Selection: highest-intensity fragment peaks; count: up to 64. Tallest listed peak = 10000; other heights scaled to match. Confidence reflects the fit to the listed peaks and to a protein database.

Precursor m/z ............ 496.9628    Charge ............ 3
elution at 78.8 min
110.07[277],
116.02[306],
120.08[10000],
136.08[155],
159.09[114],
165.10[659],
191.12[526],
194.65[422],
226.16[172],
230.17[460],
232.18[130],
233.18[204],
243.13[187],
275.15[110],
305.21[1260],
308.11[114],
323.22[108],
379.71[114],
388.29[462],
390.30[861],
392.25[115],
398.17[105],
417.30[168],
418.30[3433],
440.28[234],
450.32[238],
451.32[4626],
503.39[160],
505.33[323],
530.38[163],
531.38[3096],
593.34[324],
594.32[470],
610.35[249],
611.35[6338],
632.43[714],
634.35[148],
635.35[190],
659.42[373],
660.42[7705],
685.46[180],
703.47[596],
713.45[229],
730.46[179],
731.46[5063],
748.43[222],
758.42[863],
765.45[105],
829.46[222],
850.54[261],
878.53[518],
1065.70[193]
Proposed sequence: [TMTpro]-ILEAFC[Carbamidomethyl]K[TMTpro], 99%
Mods: a TMTpro tag on the N-terminus, carbamidomethylation on C6 and a TMTpro tag on K7 | Calculated monoisotopic mass: 1487.8667 Da | Mass error: -0.1 ppm | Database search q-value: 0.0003 | Observed mass: 1487.867 Da
Peak annotations:
imm. F 120.08
y1++ 226.16
internal-LE 243.13
whole tag 305.21
internal-FC[Carbamidomethyl] 308.11
y3++ 379.71
a1 390.30
b1 418.30
y1 451.32
a2 503.39
b2 531.38
y2-H2O 593.34
y2-NH3 594.32
y2 611.35
a3 632.43
b3 660.42
a4 703.47
b4-H2O 713.45
b4 731.46
y3 758.42
y4 829.46
a5 850.54
b5 878.53

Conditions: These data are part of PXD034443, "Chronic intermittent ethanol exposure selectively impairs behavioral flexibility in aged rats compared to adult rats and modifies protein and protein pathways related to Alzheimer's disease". Source organism: Rattus norvegicus. Sample details: material: hippocampus; time: young adult (8 weeks old at start); tmt mix: ethanol gavage and water gavage rats; fraction: 18. The peptides result from digestion with trypsin. Spectrometer: Q Exactive HF.